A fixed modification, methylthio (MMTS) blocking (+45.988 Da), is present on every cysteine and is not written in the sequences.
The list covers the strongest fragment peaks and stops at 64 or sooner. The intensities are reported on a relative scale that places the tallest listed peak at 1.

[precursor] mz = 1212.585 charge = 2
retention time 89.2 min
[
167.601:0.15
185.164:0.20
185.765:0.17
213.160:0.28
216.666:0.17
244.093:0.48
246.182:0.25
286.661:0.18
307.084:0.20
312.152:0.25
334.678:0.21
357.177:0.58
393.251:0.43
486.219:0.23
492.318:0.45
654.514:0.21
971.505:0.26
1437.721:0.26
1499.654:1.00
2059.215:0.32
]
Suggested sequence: VLNELENIDDECDTLGIVFVK
Confidence: 0.90
Lower-ranked matches: n/a
Modifications: only the fixed ones
Calculated mass: 2423.1600 Da
Explained intensity: 46%
Bond coverage: 4 of 20
Observed mass: 2423.155 Da
Order not fixed by the main ion series: V1-L2, N3-I17, V20-K21
Peak assignments:
[
167.601:0.15 = unknown
185.164:0.20 = a2
185.765:0.17 = unknown
213.160:0.28 = b2
216.666:0.17 = unknown
244.093:0.48 = internal NE
246.182:0.25 = y2
286.661:0.18 = unknown
307.084:0.20 = unknown
312.152:0.25 = unknown
334.678:0.21 = unknown
357.177:0.58 = internal LNE
393.251:0.43 = y3
486.219:0.23 = internal NELE
492.318:0.45 = y4
654.514:0.21 = unknown
971.505:0.26 = unknown
1437.721:0.26 = unknown
1499.654:1.00 = unknown
2059.215:0.32 = unknown
]

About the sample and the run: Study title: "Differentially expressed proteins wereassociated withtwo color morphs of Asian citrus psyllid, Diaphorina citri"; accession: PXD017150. Organism(s): Diaphorina citri. Proteins were proteolysed with trypsin. What were the spectra measured on? Q Exactive.